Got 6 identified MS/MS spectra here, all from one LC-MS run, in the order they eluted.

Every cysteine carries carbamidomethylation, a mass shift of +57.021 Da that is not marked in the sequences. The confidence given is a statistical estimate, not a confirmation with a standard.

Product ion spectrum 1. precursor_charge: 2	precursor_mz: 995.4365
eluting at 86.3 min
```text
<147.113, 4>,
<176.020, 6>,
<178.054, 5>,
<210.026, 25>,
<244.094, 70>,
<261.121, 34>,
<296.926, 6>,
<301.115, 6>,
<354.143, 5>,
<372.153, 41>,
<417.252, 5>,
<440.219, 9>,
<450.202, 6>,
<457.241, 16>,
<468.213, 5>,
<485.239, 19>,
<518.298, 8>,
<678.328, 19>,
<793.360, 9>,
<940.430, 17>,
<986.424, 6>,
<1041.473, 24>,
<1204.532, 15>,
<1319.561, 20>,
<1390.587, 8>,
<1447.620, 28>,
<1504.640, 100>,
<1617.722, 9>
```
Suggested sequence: GADQIGGADYTFDCTGNVK selected as M+1
Probability correct: 0.99
Bonds covered: 14 of 18
Fragment ions: y14 = 1504.640, b3 = 244.094, b4 = 372.153, y13 = 1447.620, y9 = 1041.473, y11 = 1319.561, y6 = 678.328, b5 = 485.239, y8 = 940.430, a5 = 457.241, y10 = 1204.532, y15 = 1617.722, y7 = 793.360, y5 = 518.298, y12 = 1390.587, int GGAD = 301.115, parent-NH3²⁺ = 986.424, b5-NH3 = 468.213, b4-H2O = 354.143, y4 = 417.252, y1 = 147.113

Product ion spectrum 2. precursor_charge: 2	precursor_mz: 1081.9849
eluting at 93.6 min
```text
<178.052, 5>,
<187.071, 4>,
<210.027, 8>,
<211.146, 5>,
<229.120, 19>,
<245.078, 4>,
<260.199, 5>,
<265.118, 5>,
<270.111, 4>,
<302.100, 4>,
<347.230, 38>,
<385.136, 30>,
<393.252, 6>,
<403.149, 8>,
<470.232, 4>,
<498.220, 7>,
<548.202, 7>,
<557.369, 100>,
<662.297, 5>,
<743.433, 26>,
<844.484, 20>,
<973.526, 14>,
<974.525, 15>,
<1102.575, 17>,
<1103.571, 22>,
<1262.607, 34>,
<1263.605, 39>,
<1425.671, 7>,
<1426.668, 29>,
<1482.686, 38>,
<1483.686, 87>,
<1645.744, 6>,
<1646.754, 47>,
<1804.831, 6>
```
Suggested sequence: IDEGTYGYCEETGEPISLK selected as M+2
Probability correct: 0.99
Bonds covered: 12 of 18
Fragment ions: y5 = 557.369, y13 13C = 1483.686, y14 13C = 1646.754, y11 13C = 1263.605, y13 = 1482.686, y3 = 347.230, y11 = 1262.607, y12 13C = 1426.668, y7 = 743.433, y10 13C = 1103.571, y8 = 844.484, b2 = 229.120, y10 = 1102.575, y9 13C = 974.525, y9 = 973.526, int DEGT = 403.149, y12 = 1425.671, b5-H2O = 498.220, y14 = 1645.744, y2 = 260.199, int PI = 211.146, int TY = 265.118, int DE = 245.078, int EG = 187.071, int DEG = 302.100

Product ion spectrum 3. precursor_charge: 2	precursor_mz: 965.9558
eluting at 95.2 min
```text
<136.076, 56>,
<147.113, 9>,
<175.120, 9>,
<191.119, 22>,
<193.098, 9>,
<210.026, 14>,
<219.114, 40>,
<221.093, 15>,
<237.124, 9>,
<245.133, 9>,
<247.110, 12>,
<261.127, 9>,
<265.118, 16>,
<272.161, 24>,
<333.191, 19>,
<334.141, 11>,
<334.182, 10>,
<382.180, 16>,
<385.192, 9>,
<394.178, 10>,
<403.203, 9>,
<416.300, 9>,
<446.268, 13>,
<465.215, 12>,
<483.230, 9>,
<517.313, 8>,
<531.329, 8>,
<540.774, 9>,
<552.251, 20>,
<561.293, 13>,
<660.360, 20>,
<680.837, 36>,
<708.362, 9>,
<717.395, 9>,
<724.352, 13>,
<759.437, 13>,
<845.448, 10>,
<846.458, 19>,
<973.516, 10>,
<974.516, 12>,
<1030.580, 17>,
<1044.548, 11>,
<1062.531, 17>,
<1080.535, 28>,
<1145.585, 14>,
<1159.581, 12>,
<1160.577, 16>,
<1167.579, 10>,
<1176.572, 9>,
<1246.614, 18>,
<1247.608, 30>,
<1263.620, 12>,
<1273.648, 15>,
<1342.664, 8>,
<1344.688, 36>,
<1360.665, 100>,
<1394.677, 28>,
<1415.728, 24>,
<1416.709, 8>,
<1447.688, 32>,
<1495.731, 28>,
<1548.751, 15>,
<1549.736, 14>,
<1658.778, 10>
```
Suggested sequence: AFYTSPSNSESVVDDALK selected as M+1
Probability correct: 0.99
Bonds covered: 13 of 17
Fragment ions: y13 = 1360.665, imm(Y) = 136.076, b2 = 219.114, y13²⁺ = 680.837, y14 = 1447.688, a2 = 191.119, b5-H2O = 552.251, y6 = 660.360, y8 = 846.458, y10 = 1062.531, b3 = 382.180, int YT = 265.118, y15 = 1548.751, y5 = 561.293, y4 = 446.268, y7 = 759.437, y14²⁺ = 724.352, y12 = 1263.620, b4-H2O = 465.215, int YT-H2O = 247.110, y11 = 1176.572, b4 = 483.230, y1 = 147.113, int YT-CO = 237.124, y13-H2O = 1342.664

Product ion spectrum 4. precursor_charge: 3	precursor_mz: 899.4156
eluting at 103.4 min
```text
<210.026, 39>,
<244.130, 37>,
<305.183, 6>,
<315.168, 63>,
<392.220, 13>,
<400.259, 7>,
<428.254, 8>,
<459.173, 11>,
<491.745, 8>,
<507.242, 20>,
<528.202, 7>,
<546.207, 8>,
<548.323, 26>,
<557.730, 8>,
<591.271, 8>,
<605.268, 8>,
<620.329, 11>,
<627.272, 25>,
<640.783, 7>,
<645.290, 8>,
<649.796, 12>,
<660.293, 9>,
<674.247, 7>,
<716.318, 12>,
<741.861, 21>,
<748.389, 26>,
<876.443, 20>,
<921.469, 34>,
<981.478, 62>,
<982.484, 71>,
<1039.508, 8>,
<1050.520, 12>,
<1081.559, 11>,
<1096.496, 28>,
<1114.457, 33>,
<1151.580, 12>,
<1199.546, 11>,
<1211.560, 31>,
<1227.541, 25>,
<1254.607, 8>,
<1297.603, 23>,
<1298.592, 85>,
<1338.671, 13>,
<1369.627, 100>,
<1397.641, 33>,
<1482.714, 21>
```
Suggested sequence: GDDSRGEFYSIAVSNGYQQIDSGTK selected as M+2
Probability correct: 0.85
Lower-ranked matches: something unlisted, probability 0.15
Bonds covered: 11 of 24
Fragment ions: b12 = 1298.592, b13 = 1397.641, b10 = 1114.457, y7 = 748.389, b11 = 1227.541, y12 = 1297.603, y8 = 876.443, y5 = 507.242, y4 = 392.220, b12²⁺ = 649.796, y21-H2O²⁺ = 1151.580, a11 = 1199.546, y6 = 620.329, b10²⁺ = 557.730, b11-H2O²⁺ = 605.268, y9 = 1039.508, b12-H2O²⁺ = 640.783, y3 = 305.183

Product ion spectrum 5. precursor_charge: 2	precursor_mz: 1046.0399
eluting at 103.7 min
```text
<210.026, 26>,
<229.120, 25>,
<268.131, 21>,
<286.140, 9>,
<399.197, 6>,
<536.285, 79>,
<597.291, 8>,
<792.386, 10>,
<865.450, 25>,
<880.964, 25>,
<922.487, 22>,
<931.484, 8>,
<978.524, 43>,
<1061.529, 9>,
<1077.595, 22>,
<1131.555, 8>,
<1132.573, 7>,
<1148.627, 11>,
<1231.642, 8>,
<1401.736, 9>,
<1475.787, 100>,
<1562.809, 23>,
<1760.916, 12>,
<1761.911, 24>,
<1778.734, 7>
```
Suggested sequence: VETPTSPETAVLETVPYTR selected as M+1
Probability correct: 0.99
Bonds covered: 9 of 18
Fragment ions: y13 = 1475.787, y4 = 536.285, y8 = 978.524, y16²⁺ = 880.964, b2 = 229.120, y7 = 865.450, y16 13C = 1761.911, y14 = 1562.809, y17-H2O²⁺ = 922.487, y9 = 1077.595, int PTS-H2O = 268.131, y16 = 1760.916, y10 = 1148.627, int PTS = 286.140, y17²⁺ = 931.484, b6-H2O = 597.291

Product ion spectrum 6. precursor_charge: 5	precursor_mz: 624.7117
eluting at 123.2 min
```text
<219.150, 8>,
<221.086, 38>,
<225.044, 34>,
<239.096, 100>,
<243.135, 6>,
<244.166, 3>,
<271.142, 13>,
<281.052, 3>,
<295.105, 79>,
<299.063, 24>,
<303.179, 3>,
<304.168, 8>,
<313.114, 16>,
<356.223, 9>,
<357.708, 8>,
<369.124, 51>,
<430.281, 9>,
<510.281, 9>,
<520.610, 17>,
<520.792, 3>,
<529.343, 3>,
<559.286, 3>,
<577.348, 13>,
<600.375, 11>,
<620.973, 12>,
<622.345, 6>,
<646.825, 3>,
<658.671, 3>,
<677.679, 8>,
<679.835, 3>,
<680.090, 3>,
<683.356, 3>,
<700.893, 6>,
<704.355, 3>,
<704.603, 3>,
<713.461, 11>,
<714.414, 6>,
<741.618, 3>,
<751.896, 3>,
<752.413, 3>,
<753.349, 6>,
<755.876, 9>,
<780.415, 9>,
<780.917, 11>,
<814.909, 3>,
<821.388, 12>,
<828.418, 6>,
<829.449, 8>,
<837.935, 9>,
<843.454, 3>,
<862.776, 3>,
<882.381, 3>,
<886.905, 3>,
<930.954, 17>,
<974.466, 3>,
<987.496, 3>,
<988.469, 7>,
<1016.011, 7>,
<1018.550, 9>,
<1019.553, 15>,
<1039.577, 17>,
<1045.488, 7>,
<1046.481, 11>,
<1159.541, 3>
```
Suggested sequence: VGFVMTHDSIGLGEDGPTHQPVEHFAALR selected as M+2
Probability correct: 0.90
Bonds covered: 13 of 28
Fragment ions: y17²⁺ = 930.954, y14³⁺ = 520.610, y9 = 1039.577, y5 = 577.348, y17³⁺ = 620.973, y14²⁺ 13C = 780.917, y4 = 430.281, y15²⁺ = 837.935, y14²⁺ = 780.415, b3 = 304.168, y19³⁺ = 677.679, y6²⁺ = 357.708, y19²⁺ = 1016.011, y6 = 714.414, y23³⁺ = 828.418, y7 = 843.454, y18³⁺ = 658.671, y13²⁺ = 751.896, y18²⁺ = 987.496

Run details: Proteolysis was carried out with trypsin. The data come from Q Exactive.